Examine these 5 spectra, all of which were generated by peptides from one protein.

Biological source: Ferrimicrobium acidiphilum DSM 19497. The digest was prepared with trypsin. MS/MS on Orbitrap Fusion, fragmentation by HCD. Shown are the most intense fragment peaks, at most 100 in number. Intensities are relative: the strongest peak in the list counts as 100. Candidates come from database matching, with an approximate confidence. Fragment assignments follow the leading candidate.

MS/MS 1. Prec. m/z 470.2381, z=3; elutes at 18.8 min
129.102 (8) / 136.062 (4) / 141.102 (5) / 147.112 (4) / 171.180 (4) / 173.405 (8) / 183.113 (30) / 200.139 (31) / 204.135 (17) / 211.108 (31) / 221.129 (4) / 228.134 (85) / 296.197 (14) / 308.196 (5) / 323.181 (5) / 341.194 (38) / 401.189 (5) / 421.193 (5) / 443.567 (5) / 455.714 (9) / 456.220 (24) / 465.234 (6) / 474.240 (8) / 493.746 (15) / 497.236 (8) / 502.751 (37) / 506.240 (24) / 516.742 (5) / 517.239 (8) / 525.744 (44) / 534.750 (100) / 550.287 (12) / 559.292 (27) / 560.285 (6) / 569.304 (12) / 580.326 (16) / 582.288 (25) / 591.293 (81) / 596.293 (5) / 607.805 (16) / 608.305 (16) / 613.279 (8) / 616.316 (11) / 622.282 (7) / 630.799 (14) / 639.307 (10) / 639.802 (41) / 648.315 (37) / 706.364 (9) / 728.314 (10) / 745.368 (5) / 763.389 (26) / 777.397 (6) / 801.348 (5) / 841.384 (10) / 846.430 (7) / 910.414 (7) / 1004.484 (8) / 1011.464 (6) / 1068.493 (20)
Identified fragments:
- b(10) 2+, 534.750
- b(2), 228.134
- y(11) 2+, 591.293
- y(10)-H2O 2+, 525.744
- y(12)-NH3 2+, 639.802
- y(3), 341.194
- y(12) 2+, 648.315
- a(2), 200.139
- b(2)-NH3, 211.108
- y(11)-CH4SO 2+, 559.292
- y(7), 763.389
- y(11)-H2O 2+, 582.288
- y(9) 2+, 506.240
- y(4), 456.220
- b(10), 1068.493
- y(2), 204.135
- y(5), 569.304
- y(12)-CH4SO 2+, 616.316
- y(12)-H2O 2+, 639.307
- y(8) 2+, 455.714
- y(6), 706.364
- y(9)-CH4SO 2+, 474.240
- y(9)-H2O 2+, 497.236
- y(1)-H2O, 129.102
- y(8), 910.414
- y(9), 1011.464
- y(7)-H2O, 745.368
- y(3)-H2O, 323.181
- y(1), 147.112
Top hit: LNIGTM(ox)GHIDHGK (prob. 99%)

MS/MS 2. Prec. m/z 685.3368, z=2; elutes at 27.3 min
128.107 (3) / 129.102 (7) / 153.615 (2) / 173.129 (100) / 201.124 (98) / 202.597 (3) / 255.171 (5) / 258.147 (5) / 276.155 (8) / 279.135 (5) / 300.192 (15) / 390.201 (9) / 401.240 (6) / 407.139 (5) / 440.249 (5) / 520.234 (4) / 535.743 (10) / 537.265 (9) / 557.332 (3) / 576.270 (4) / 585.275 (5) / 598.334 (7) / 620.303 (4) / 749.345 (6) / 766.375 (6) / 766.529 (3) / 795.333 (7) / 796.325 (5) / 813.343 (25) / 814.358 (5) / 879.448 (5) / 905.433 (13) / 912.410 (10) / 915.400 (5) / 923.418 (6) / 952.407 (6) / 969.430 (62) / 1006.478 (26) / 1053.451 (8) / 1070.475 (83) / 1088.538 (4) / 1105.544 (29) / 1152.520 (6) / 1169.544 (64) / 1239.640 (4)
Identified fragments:
- a(2), 173.129
- b(2), 201.124
- y(9), 1070.475
- y(10), 1169.544
- y(8), 969.430
- y(10)-CH4SO, 1105.544
- y(9)-CH4SO, 1006.478
- y(6), 813.343
- b(3), 300.192
- y(8)-CH4SO, 905.433
- y(7), 912.410
- y(9) 2+, 535.743
- y(4), 537.265
- y(3), 390.201
- y(9)-NH3, 1053.451
- y(2), 276.155
- y(6)-H2O, 795.333
- y(8)-NH3, 952.407
- y(6)-CH4SO, 749.345
- b(4), 401.240
- y(10)-NH3, 1152.520
- y(6)-NH3, 796.325
- b(5)-H2O, 440.249
- y(10) 2+, 585.275
- y(2)-H2O, 258.147
- y(4)-NH3, 520.234
- y(10)-H2O 2+, 576.270
- y(5)-CH4SO, 620.303
- b(6), 557.332
Top hit: TVVTGVEM(ox)FNKE (prob. 99%)

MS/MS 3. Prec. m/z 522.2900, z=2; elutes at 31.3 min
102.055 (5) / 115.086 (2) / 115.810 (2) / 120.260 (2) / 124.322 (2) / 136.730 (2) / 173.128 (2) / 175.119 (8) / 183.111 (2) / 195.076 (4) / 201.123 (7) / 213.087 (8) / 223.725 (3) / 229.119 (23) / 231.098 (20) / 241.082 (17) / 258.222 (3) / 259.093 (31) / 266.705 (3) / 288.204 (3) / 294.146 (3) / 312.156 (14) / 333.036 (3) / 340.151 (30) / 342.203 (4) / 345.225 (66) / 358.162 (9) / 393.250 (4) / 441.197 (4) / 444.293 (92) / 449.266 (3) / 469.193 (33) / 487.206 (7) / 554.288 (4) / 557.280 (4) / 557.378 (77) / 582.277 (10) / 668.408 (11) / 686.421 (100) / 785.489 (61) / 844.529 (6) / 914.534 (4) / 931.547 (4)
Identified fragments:
- y(6), 686.421
- y(4), 444.293
- y(5), 557.378
- y(3), 345.225
- y(7), 785.489
- b(4)-H2O, 469.193
- b(2), 259.093
- b(3)-H2O, 340.151
- internal EV, 229.119
- a(2), 231.098
- b(2)-H2O, 241.082
- y(6)-H2O, 668.408
- b(5)-H2O, 582.277
- b(3), 358.162
- y(1), 175.119
- internal EV-CO, 201.123
- b(4), 487.206
- a(1), 102.055
- y(7) 2+, 393.250
- y(8), 914.534
- internal VEI, 342.203
- y(2), 288.204
Top hit: EEVEIVGLR (prob. 99%)

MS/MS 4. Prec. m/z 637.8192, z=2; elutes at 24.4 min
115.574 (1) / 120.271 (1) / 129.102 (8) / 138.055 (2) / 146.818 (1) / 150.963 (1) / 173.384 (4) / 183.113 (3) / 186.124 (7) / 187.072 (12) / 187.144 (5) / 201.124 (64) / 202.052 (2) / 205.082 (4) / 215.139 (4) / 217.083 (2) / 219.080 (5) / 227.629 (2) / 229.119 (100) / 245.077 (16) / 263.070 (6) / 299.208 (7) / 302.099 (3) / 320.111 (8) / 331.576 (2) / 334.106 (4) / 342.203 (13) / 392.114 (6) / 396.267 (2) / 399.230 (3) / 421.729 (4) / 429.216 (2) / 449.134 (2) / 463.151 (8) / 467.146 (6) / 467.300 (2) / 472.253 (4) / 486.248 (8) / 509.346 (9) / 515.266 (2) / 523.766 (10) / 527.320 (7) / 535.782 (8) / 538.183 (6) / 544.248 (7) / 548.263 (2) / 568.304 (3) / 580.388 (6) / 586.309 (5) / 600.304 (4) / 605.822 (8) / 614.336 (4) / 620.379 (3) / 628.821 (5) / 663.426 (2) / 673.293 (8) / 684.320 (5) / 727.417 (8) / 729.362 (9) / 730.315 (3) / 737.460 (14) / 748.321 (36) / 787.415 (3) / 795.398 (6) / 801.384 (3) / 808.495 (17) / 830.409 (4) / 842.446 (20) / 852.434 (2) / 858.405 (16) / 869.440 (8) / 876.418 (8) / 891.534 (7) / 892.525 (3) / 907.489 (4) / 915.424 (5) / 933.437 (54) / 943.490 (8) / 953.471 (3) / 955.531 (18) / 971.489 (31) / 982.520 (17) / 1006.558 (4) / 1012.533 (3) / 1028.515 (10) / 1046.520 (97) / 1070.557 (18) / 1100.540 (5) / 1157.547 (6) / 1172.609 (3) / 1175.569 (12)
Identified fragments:
- b(2), 229.119
- y(10), 1046.520
- a(2), 201.124
- y(9), 933.437
- y(7), 748.321
- b(9), 955.531
- b(10), 1070.557
- b(8), 808.495
- y(10)-CH4SO, 982.520
- internal DE, 245.077
- y(8)-H2O, 858.405
- b(7), 737.460
- b(3), 342.203
- y(11), 1175.569
- y(2)-H2O, 187.072
- y(10)-H2O, 1028.515
- y(10) 2+, 523.766
- precursor-CH4SO 2+, 605.822
- y(9)-CH4SO, 869.440
- y(3), 320.111
- y(8), 876.418
- b(10) 2+, 535.782
- internal PIAM(ox)DE, 673.293
- internal AM(ox)DE, 463.151
- b(5), 527.320
- internal LGK, 299.208
- internal GK, 186.124
- b(9)-CH4SO, 891.534
- internal PIAM(ox)D, 544.248
- internal M(ox)D, 263.070
- y(4), 467.146
- y(11)-H2O, 1157.547
- y(5), 538.183
- internal M(ox)DE, 392.114
- y(9)-H2O, 915.424
- internal AM(ox), 219.080
- precursor-H2O 2+, 628.821
- y(7)-CH4SO, 684.320
- b(10)-CH4SO, 1006.558
- internal AM(ox)D, 334.106
- b(11) 2+, 600.304
- y(2), 205.082
- y(3)-H2O, 302.099
- y(7)-H2O, 730.315
- internal DE-CO, 217.083
- y(4)-H2O, 449.134
- internal PIAM(ox), 429.216
Top hit: VELGKPIAM(ox)DEG (prob. 99%)

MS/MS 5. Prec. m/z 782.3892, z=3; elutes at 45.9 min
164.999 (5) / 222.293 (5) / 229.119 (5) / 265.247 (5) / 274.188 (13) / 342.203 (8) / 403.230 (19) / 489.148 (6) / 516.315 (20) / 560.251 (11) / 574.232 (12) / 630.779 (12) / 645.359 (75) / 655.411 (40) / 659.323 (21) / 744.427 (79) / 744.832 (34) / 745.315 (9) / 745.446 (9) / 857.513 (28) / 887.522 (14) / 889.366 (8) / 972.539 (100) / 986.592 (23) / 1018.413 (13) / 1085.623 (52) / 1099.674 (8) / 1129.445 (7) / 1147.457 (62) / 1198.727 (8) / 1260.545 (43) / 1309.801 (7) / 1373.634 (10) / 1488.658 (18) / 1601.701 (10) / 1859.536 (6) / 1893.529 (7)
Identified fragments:
- y(8), 972.539
- y(6), 744.427
- y(5), 645.359
- b(10), 1147.457
- y(9), 1085.623
- b(11), 1260.545
- b(13) 2+, 744.832
- y(7), 857.513
- b(6), 659.323
- y(4), 516.315
- y(3), 403.230
- b(13), 1488.658
- b(9), 1018.413
- y(2), 274.188
- b(11) 2+, 630.779
- b(10) 2+, 574.232
- b(5), 560.251
- b(12), 1373.634
- b(8), 889.366
- internal LLD, 342.203
- b(10)-H2O, 1129.445
- internal DDEE, 489.148
- internal LD, 229.119
Top hit: NKADMVDDEELLDLVELEVR (prob. 99%)

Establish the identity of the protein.
Elongation factor Tu (tuf, A0A0D8FWX0).

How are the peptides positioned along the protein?
LNIGTMGHIDHGK (13-25), NKADMVDDEELLDLVELEVR (137-156), EEVEIVGLR (242-250), TVVTGVEMFNKE (255-266), VELGKPIAMDEG (362-373).

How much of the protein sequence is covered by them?
A total of 66 of 395 residues (17%).